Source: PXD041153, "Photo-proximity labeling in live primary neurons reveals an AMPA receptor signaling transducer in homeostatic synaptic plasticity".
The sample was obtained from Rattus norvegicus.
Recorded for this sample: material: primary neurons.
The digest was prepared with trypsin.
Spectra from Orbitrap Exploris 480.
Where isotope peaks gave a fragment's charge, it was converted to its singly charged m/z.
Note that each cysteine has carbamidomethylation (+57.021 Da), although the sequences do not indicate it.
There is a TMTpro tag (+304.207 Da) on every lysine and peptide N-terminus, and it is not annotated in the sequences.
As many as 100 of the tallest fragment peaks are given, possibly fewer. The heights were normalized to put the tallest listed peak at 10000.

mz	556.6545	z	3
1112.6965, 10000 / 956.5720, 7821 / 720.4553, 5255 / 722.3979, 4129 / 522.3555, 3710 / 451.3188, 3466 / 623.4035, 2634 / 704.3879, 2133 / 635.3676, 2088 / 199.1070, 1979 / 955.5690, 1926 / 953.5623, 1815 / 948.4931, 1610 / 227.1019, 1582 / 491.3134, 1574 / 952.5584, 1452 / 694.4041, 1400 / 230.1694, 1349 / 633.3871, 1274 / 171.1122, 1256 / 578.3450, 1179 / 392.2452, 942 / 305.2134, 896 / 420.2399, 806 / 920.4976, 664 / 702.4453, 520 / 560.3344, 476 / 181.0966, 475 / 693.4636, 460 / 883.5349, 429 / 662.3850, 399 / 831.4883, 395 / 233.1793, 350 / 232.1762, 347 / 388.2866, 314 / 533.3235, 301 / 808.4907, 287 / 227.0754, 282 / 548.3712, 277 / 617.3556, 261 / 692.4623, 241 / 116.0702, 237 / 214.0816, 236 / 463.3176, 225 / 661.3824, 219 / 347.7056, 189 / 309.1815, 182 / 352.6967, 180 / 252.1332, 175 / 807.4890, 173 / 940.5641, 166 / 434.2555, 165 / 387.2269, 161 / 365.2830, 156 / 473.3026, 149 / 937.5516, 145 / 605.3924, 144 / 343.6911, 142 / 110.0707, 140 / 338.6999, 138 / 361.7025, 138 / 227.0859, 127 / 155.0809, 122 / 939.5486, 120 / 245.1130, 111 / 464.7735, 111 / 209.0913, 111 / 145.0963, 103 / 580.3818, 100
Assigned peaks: 451.3188 y1 +K | 522.3555 y2 +A | 623.4035 y3 +T | 720.4553 y4 +P | 392.2452 b1 +S | 491.3134 b2 +V | 578.3450 b3 +S | 635.3676 b4 +G | 722.3979 b5 +S | 948.4931 b7 +PE | 605.3924 y3-H2O | 702.4453 y4-H2O | 831.4883 y5-H2O | 464.7735 y6-H2O^2 | 473.3026 b2-H2O | 560.3344 b3-H2O | 617.3556 b4-H2O | 704.3879 b5-H2O | 463.3176 a2 | 694.4041 a5 | 920.4976 a7 | 171.1122 internal PT-CO | 181.0966 internal PT-H2O | 199.1070 internal PT | 209.0913 internal PE-H2O | 227.1019 internal PE | 305.2134 tag ion
Possible identities:
1. SVSGSPEPTAK: very strong, 99%
PTMs: only the fixed ones; Precursor mass error: +1.8 ppm; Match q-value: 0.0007; Protein match: Serine and arginine repetitive matrix 1 (Srrm1, F7FND9); Protein positions: 769-779; Precursor neutral mass: 1666.942 Da